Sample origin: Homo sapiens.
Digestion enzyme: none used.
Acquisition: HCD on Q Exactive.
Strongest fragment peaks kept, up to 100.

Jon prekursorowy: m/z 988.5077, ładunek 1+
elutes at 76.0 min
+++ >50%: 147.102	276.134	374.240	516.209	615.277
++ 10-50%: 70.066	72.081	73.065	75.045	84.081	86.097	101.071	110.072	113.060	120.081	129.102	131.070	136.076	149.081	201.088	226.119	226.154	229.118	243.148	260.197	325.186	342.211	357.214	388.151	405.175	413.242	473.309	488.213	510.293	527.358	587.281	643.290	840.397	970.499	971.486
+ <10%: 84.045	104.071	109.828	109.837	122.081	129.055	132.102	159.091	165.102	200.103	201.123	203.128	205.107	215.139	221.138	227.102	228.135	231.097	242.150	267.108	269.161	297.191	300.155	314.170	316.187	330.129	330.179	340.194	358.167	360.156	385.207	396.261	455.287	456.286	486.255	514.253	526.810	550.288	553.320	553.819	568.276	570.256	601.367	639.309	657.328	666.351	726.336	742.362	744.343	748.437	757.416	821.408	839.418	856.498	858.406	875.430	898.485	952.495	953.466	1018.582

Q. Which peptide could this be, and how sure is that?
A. (-17.03)-QEFQVNKL
Certainty: secure

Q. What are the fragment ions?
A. y(1) (132.10), y(2) (260.20), y(3) (374.24), y(4) (473.31), y(5) (601.37), y(6) (748.44), b(3) (388.15), b(4) (516.21), b(5) (615.28), y(4)-NH3 (456.29), b(7)-NH3 (840.40), a(1) (84.05), a(3) (360.16), a(4) (488.21), a(5) (587.28), precursor-H2O (970.50), precursor-NH3 (971.49), internal EFQ (405.18), V immonium (72.08), K-NH3 immonium (84.08), L/I immonium (86.10), Q immonium (101.07), F immonium (120.08)